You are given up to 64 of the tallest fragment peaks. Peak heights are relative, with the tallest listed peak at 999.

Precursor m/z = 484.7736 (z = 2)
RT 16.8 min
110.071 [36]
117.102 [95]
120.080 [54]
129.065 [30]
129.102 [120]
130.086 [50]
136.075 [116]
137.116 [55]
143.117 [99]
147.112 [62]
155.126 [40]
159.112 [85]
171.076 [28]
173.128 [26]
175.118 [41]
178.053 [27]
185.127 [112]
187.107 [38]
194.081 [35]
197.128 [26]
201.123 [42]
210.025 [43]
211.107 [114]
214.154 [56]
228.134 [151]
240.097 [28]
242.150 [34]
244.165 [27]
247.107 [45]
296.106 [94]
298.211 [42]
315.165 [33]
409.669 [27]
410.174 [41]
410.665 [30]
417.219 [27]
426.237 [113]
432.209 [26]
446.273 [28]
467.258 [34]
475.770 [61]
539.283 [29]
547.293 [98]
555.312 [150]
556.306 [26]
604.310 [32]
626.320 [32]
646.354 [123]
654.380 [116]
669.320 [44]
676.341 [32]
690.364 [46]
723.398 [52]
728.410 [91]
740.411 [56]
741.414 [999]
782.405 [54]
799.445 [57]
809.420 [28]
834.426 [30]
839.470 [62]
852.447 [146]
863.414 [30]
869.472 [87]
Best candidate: VQSVEQIR[+10.0083]
Reliability: almost certain, 99%
Runners-up: none found
Molecular formula: C34[13C]6H71N9[15N]4O14
Monoisotopic mass: 967.5326 Da
Share of listed intensity explained: 51%
Bonds covered: 6 of 7
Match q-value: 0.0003
Order not shown by the fragments: E5-Q6
Matched peaks:
110.071 [36] <none>
117.102 [95] <none>
120.080 [54] <none>
129.065 [30] <none>
129.102 [120] <none>
130.086 [50] <none>
136.075 [116] <none>
137.116 [55] <none>
143.117 [99] <none>
147.112 [62] <none>
155.126 [40] <none>
159.112 [85] <int. SV-CO>
171.076 [28] <none>
173.128 [26] <none>
175.118 [41] <none>
178.053 [27] <none>
185.127 [112] <y1>
187.107 [38] <int. SV>
194.081 [35] <none>
197.128 [26] <none>
201.123 [42] <none>
210.025 [43] <none>
211.107 [114] <b2-NH3>
214.154 [56] <int. QI-CO>
228.134 [151] <b2>
240.097 [28] <none>
242.150 [34] <int. QI>
244.165 [27] <none>
247.107 [45] <none>
296.106 [94] <none>
298.211 [42] <y2>
315.165 [33] <b3>
409.669 [27] <none>
410.174 [41] <none>
410.665 [30] <none>
417.219 [27] <none>
426.237 [113] <y7-H2O++>
432.209 [26] <none>
446.273 [28] <none>
467.258 [34] <none>
475.770 [61] <prec-H2O++>
539.283 [29] <none>
547.293 [98] <none>
555.312 [150] <y4>
556.306 [26] <none>
604.310 [32] <none>
626.320 [32] <none>
646.354 [123] <none>
654.380 [116] <y5>
669.320 [44] <none>
676.341 [32] <none>
690.364 [46] <none>
723.398 [52] <y6-H2O>
728.410 [91] <none>
740.411 [56] <none>
741.414 [999] <y6>
782.405 [54] <none>
799.445 [57] <none>
809.420 [28] <none>
834.426 [30] <none>
839.470 [62] <none>
852.447 [146] <y7-NH3>
863.414 [30] <none>
869.472 [87] <y7>

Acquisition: Material from Homo sapiens was analysed. Recorded for this sample: strain: PC-3; material: cells; extract: streptavidin pull-down of APEX-biotinylated proteins; silac mix: light empty-vector APEX control and heavy APEX-G3BP1. The proteins had been digested by trypsin. Fragmentation: HCD; instrument: Orbitrap Fusion Lumos.